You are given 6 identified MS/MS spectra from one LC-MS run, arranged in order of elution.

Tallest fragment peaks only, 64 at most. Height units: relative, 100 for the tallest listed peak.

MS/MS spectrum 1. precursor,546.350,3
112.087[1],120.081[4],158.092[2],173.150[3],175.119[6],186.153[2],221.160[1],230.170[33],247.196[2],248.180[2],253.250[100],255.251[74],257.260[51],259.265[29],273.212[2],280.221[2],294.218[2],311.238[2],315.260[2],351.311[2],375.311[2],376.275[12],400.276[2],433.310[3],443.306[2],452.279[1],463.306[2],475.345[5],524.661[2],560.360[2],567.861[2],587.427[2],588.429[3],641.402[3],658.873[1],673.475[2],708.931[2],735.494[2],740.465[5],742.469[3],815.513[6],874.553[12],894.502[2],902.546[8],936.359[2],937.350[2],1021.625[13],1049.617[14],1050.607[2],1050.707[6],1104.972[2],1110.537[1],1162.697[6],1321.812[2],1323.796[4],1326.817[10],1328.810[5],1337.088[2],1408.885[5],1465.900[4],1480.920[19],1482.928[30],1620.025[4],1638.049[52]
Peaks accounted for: 376.275 -> y1 +K[TMT6plex], 475.345 -> y2 +V, 588.429 -> y3 +L, 735.494 -> y4 +F, 1050.607 -> y7 +NNS, 587.427 -> b1 +[TMT6plex]-K[TMT6plex], 294.218 -> b1^2, 815.513 -> b3 +NN, 902.546 -> b4 +S, 1049.617 -> b5 +F, 1162.697 -> b6 +L, 673.475 -> a2, 874.553 -> a4, 1021.625 -> a5, 120.081 -> immonium F, 230.170 -> whole tag
Match: [TMT6plex]-K[TMT6plex]NNSFLVK[TMT6plex]
Reliability: 90%
Chemical formula: C67[13C]12H132N15[15N]3O18
Protein match: 60S ribosomal protein L28-2 (KIW84_045945, A0A9D4XQ49)
Taxon: Pisum sativum
Precursor neutral mass: 1636.028 Da
Residues whose order the peaks leave open: none

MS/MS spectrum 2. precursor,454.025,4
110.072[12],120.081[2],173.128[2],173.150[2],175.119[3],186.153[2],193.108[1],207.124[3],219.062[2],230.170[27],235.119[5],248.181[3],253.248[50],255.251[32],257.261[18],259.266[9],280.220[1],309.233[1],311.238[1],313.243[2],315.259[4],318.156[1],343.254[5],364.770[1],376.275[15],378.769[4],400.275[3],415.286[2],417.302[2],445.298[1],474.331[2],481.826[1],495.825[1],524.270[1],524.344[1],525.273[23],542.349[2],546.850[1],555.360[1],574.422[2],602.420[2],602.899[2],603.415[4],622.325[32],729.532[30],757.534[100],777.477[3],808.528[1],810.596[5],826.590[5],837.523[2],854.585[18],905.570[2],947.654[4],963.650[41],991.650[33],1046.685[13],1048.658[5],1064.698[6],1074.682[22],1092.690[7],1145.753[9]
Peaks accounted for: 376.275 -> y1 +K[+229.1629], 525.273 -> y2 +C[+45.9877], 622.325 -> y3 +P, 343.254 -> b1 +[+229.1629]-I, 400.275 -> b2 +G, 757.534 -> b3 +K[+229.1629], 854.585 -> b4 +P, 991.650 -> b5 +H, 1092.690 -> b6 +T, 546.850 -> b6^2, 1074.682 -> b6-H2O, 315.259 -> a1, 729.532 -> a3, 826.590 -> a4, 963.650 -> a5, 1064.698 -> a6, 207.124 -> internal-PH-CO, 235.119 -> internal-PH, 415.286 -> internal-GK[+229.1629], 110.072 -> immonium H, 230.170 -> whole tag
Match: [+229.1629]-IGK[+229.1629]PHTVPC[+45.9877]K[+229.1629]
Reliability: 90%
Precursor neutral mass: 1812.071 Da

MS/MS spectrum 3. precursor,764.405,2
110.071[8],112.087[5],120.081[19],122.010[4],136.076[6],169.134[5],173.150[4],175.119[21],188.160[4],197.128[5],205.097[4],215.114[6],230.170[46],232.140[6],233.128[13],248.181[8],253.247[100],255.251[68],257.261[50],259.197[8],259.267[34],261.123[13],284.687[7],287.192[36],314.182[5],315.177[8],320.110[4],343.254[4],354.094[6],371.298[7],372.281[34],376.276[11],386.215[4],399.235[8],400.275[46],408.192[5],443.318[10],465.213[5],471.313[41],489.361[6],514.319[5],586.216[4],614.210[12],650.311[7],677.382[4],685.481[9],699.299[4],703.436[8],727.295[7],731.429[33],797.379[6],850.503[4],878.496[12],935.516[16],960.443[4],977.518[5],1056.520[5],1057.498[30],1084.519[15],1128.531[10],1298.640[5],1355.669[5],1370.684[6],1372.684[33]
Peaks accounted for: 175.119 -> y1 +R, 232.140 -> y2 +G, 650.311 -> y6, 797.379 -> y7 +F, 960.443 -> y8 +Y, 1057.498 -> y9 +P, 1128.531 -> y10 +A, 287.192 -> b1 +[+229.1629]-G, 400.275 -> b2 +L, 471.313 -> b3 +A, 731.429 -> b5 +PY, 878.496 -> b6 +F, 935.516 -> b7 +G, 1084.519 -> b8 +C[+45.9877], 215.114 -> y2-NH3, 314.182 -> y3-NH3, 259.197 -> a1, 372.281 -> a2, 443.318 -> a3, 703.436 -> a5, 850.503 -> a6, 1056.520 -> a8, 320.110 -> internal-GC[+45.9877]I, 354.094 -> internal-FGC[+45.9877], 408.192 -> internal-PYF, 465.213 -> internal-PYFG, 614.210 -> internal-PYFGC[+45.9877], 727.295 -> internal-PYFGC[+45.9877]I, 112.087 -> immonium R-NH3, 120.081 -> immonium F, 136.076 -> immonium Y, 230.170 -> whole tag
Match: [+229.1629]-GLAPYFGC[+45.9877]IVGR
Reliability: 90%
Protein match: Aldose 1-epimerase (KIW84_010805, A0A9D4YN18)
Taxon: Pisum sativum
Precursor neutral mass: 1526.795 Da

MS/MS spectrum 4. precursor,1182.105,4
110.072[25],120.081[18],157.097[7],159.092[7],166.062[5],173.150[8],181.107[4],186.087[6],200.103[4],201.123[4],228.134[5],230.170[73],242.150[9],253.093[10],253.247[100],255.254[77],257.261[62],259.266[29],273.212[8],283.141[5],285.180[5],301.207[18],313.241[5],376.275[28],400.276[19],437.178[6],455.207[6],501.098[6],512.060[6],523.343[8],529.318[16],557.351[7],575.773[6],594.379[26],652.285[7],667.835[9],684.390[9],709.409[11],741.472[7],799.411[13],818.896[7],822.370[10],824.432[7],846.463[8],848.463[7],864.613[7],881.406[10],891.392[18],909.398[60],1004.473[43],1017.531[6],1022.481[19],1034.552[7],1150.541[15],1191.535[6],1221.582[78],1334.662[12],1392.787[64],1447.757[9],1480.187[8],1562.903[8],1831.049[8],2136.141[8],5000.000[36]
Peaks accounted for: 376.275 -> y1 +K[+229.1629], 523.343 -> y2 +F, 594.379 -> y3 +A, 709.409 -> y4 +D, 824.432 -> y5 +D, 1392.787 -> y8 +PNK[+229.1629], 1562.903 -> y10 +GI, 301.207 -> b1 +[+229.1629]-A, 400.276 -> b2 +V, 529.318 -> b3 +E, 822.370 -> b6 +C[+45.9877]SG, 909.398 -> b7 +S, 1022.481 -> b8 +I, 1150.541 -> b9 +Q, 1221.582 -> b10 +A, 1334.662 -> b11 +I, 1447.757 -> b12 +I, 1191.535 -> b20^2, 891.392 -> b7-H2O, 1004.473 -> b8-H2O, 273.212 -> a1, 881.406 -> a7, 157.097 -> internal-GV, 200.103 -> internal-QA, 201.123 -> internal-SI, 228.134 -> internal-GVA, 242.150 -> internal-IQ, 253.093 -> internal-HD, 684.390 -> internal-PNK[+229.1629]D, 799.411 -> internal-PNK[+229.1629]DD, 110.072 -> immonium H, 120.081 -> immonium F, 159.092 -> immonium W, 230.170 -> whole tag
Match: [+229.1629]-AVEC[+45.9877]SGSIQAIISAFEC[+45.9877]VHDGWGVAVLVGIPNK[+229.1629]DDAFK[+229.1629]
Reliability: 90%
Protein match: Alcohol dehydrogenase 1 (KIW84_052486, A0A9D5AHH6)
Taxon: Pisum sativum
Precursor neutral mass: 4724.391 Da

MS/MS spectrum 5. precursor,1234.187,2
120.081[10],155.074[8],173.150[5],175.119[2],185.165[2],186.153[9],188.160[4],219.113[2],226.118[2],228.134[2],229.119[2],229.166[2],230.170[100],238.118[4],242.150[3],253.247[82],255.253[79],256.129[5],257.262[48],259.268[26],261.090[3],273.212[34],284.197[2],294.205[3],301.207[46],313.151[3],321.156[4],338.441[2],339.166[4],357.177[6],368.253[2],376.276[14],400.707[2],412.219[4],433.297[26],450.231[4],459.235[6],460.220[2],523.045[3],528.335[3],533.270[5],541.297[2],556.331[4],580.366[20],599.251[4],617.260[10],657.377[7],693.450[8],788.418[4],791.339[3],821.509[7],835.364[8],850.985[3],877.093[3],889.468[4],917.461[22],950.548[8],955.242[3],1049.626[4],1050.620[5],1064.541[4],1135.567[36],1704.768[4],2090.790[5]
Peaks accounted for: 376.276 -> y1 +K[TMT6plex], 433.297 -> y2 +G, 580.366 -> y3 +F, 693.450 -> y4 +L, 821.509 -> y5 +Q, 950.548 -> y6 +E, 1049.626 -> y7 +V, 301.207 -> b1 +[TMT6plex]-A, 556.331 -> b4 +PGT, 657.377 -> b5 +T, 788.418 -> b6 +M, 917.461 -> b7 +E, 1135.567 -> b9 +FA, 273.212 -> a1, 528.335 -> a4, 889.468 -> a7, 238.118 -> internal-PGT-H2O, 242.150 -> internal-AVA, 256.129 -> internal-PGT, 284.197 -> internal-VAI, 339.166 -> internal-VEQ-H2O, 357.177 -> internal-VEQ, 617.260 -> internal-PGTTME, 120.081 -> immonium F, 230.170 -> whole tag
Match: [TMT6plex]-APGTTMEFAVAIVEQLFGK[TMT6plex]
Reliability: 99%
Chemical formula: C108[13C]8H185N23[15N]2O31S
Protein match: Protein DJ-1 B (KIW84_056706, A0A9D4X3Y5)
Taxon: Pisum sativum
Precursor neutral mass: 2466.359 Da
Residues whose order the peaks leave open: P2-T4, F8-A9, V10-I12

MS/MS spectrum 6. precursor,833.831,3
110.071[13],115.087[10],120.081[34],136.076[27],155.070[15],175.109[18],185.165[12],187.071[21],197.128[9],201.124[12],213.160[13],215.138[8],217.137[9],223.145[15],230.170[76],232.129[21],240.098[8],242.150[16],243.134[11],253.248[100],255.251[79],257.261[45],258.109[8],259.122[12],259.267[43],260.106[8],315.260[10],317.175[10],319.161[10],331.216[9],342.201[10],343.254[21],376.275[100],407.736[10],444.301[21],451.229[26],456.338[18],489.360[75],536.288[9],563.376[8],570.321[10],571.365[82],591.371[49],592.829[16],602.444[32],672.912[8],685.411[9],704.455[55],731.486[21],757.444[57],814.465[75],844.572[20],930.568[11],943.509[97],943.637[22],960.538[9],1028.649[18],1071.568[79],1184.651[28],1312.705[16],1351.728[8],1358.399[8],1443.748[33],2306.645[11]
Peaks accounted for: 376.275 -> y1 +K[TMT6plex], 489.360 -> y2 +I, 602.444 -> y3 +L, 731.486 -> y4 +E, 844.572 -> y5 +L, 943.637 -> y6 +V, 343.254 -> b1 +[TMT6plex]-I, 456.338 -> b2 +I, 571.365 -> b3 +D, 757.444 -> b4 +W, 814.465 -> b5 +G, 943.509 -> b6 +E, 1071.568 -> b7 +Q, 1184.651 -> b8 +L, 1312.705 -> b9 +Q, 1443.748 -> b10 +M, 315.260 -> a1, 185.165 -> internal-IV-CO, 187.071 -> internal-GE, 213.160 -> internal-IV, 215.138 -> internal-LE-CO, 240.098 -> internal-EQ-H2O, 242.150 -> internal-QL, 243.134 -> internal-LE, 258.109 -> internal-EQ, 260.106 -> internal-QM, 342.201 -> internal-VLE, 230.170 -> whole tag
Match: [TMT6plex]-IIDWGEQLQMIVLELIK[TMT6plex]
Reliability: 99%
Chemical formula: C111[13C]8H197N23[15N]2O30S
Protein match: Coatomer subunit beta (KIW84_076892, A0A9D4VXQ5)
Taxon: Pisum sativum
Precursor neutral mass: 2498.471 Da
Residues whose order the peaks leave open: none

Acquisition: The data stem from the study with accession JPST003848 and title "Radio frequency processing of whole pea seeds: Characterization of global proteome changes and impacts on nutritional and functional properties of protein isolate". The analysed material came from Lathyrus oleraceus subsp. oleraceus. Sample conditions: material: seed protein isolate. Proteolysis was carried out with trypsin. MS used: Q Exactive.